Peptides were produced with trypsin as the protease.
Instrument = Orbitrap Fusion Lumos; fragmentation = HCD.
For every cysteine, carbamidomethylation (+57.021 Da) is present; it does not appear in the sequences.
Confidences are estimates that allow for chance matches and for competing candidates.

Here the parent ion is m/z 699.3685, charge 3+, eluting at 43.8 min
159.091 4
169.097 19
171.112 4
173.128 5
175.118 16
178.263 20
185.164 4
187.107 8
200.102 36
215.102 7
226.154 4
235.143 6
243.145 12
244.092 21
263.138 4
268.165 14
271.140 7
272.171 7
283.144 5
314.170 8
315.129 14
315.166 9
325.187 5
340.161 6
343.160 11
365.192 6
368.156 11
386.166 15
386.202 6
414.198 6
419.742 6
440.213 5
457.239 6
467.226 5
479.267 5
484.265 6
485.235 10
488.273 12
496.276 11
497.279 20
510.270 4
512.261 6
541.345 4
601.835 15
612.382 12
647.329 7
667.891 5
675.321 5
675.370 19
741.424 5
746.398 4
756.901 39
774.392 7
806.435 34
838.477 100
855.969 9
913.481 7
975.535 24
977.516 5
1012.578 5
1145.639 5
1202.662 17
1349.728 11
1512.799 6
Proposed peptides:
  AAGADVVYFGGLHPEAGPLVR | secure
PTMs: none | Theoretical neutral mass: 2095.0851 Da | Precursor mass error: -0.7 ppm | Intensity explained: 75% | Bonds covered: 15 of 20 | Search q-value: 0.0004 | Residues the ladder does not order: G11-L12, G17-V20
Peaks accounted for: 175.118 y1, 541.345 y5, 612.382 y6, 741.424 y7, 838.477 y8, 419.742 y8^2, 975.535 y9, 488.273 y9^2, 1145.639 y11, 1202.662 y12, 601.835 y12^2, 1349.728 y13, 675.370 y13^2, 1512.799 y14, 756.901 y14^2, 806.435 y15^2, 855.969 y16^2, 913.481 y17^2, 977.516 y19^2, 200.102 b3, 271.140 b4, 386.166 b5, 485.235 b6, 479.267 y9-H2O^2, 368.156 b5-H2O, 467.226 b6-H2O, 243.145 a4, 457.239 a6, 171.112 GL internal, 187.107 DV-CO internal, 215.102 DV internal, 235.143 VY-CO internal, 244.092 GAD internal, 263.138 VY internal, 268.165 GPL internal, 314.170 DVV internal, 315.129 AGAD internal, 343.160 GADV internal, 365.192 GGLH internal